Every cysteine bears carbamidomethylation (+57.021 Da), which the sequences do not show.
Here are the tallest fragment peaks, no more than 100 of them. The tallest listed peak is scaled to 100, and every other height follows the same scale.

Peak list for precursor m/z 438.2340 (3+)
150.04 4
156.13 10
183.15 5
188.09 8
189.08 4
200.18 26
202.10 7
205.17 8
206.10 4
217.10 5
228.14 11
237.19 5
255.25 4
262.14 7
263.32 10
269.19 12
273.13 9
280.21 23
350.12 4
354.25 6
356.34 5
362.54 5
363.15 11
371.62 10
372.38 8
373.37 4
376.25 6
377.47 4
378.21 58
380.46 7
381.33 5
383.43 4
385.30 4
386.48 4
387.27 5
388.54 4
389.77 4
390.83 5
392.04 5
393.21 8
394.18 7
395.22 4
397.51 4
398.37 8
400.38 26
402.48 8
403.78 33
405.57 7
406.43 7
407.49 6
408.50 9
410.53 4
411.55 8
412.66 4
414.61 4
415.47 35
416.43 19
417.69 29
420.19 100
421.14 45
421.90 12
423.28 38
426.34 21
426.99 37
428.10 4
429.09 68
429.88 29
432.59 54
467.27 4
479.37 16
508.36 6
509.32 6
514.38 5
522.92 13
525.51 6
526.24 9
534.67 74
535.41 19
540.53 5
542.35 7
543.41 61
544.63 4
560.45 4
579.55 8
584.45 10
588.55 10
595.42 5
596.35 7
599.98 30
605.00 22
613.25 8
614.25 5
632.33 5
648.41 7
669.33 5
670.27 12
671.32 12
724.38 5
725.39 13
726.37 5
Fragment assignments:
156.13  y(1)
269.19  y(2)
398.37  y(3)
526.24  y(4)
371.62  y(6)²⁺
415.47  y(7)²⁺
479.37  y(8)²⁺
543.41  y(9)²⁺
599.98  y(10)²⁺
400.38  y(10)³⁺
228.14  b(2)
356.34  b(3)
522.92  b(9)²⁺
579.55  b(10)²⁺
200.18  a(2)
432.59  precursor-H2O³⁺
Interpretation: NLQKSSEKELH
Chance of being right: 99%
Alternatives: none
Precursor mass error: +1.4 ppm | Explained intensity: 24% | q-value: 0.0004 | Protein match: Plasma serine protease inhibitor (SERPINA5, P05154) | Protein positions: 98-108 | Protein's organism: Homo sapiens | Cleavage: one end was not made by the enzyme

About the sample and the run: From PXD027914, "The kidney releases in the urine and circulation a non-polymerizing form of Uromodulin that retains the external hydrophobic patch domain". This sample is of Homo sapiens origin. The proteins had been digested by chymotrypsin. Fragmentation by CID. Low-resolution MS/MS; allow 0.5 m/z on fragment masses.